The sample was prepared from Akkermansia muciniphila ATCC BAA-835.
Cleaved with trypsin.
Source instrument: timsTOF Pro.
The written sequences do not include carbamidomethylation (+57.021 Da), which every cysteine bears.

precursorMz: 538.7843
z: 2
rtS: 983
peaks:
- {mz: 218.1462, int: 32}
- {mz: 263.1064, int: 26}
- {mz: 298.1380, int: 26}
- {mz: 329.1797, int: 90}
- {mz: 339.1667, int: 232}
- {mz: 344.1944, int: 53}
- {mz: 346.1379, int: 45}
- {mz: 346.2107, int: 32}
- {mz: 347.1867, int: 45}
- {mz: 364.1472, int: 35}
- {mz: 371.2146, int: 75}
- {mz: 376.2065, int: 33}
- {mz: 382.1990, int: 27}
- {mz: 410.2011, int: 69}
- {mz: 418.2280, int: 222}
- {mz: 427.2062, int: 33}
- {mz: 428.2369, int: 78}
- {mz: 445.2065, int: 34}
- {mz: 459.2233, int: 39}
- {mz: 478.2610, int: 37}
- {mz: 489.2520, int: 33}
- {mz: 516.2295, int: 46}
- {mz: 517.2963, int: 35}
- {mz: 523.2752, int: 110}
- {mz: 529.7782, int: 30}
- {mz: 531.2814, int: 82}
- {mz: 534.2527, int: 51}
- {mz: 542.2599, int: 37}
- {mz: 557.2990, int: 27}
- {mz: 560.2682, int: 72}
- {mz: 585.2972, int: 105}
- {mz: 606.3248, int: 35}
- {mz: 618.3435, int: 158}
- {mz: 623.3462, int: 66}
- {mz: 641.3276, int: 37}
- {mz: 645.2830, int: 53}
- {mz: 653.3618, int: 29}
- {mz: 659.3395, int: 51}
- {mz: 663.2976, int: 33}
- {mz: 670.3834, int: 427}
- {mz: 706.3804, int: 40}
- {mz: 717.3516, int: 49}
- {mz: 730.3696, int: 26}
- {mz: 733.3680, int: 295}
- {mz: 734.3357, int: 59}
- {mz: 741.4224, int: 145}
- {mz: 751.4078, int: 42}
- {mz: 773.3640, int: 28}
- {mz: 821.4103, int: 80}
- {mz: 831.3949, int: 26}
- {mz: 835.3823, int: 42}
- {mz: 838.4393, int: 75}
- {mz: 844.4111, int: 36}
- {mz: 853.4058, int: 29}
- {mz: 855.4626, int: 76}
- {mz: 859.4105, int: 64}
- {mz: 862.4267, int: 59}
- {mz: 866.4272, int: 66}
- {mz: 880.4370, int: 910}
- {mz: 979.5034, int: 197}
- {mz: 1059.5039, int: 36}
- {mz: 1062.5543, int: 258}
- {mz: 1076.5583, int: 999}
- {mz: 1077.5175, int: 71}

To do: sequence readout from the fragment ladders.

Precursor record: m/z 538.7843 | charge 2+ | neutral mass 1075.554 Da.

y series, read from the C-terminus, starting from water plus a proton (19.018):
y2 218.1462: +199.1284 = a gap that could be A + K
y3 347.1867: +129.0405 = E
y4 418.2280: +71.0413 = A
y5 517.2963: +99.0683 = V
y6 618.3435: +101.0472 = T
y7 733.3680: +115.0245 = D
y8 880.4370: +147.0690 = F
y9 979.5034: +99.0664 = V
The gap from the last y ion to the whole peptide (MH+) is 97.06, which corresponds to P

Series: b; read from: N-terminus; start: a proton (1.007):
b 344.1944: +343.1871 = an unread stretch
b 459.2233: +115.0289 = D
b 560.2682: +101.0449 = T
b 659.3395: +99.0713 = V
b 730.3696: +71.0301 = A
b 859.4105: +129.0409 = E
Difference between MH+ less water and the last b ion: 199.14 = a gap that could be A + K

What the steps support is PVFDTVAE[199.1284]; they leave the rest open.

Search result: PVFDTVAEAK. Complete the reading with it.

The gap of 199.1284 is AK, calculated 199.132.
The peptide's calculated mass is 1075.555 Da.

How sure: 99%
Annotation:
218.15 y2
329.18 y3-H2O
344.19 b3
346.14 int(FDT-H2O)
347.19 y3
364.15 int(FDT)
418.23 y4
459.22 b4
517.30 y5
529.78 prec-H2O++
542.26 b5-H2O
560.27 b5
618.34 y6
641.33 b6-H2O
659.34 b6
730.37 b7
733.37 y7
859.41 b8
862.43 y8-H2O
880.44 y8
979.50 y9
1076.56 prec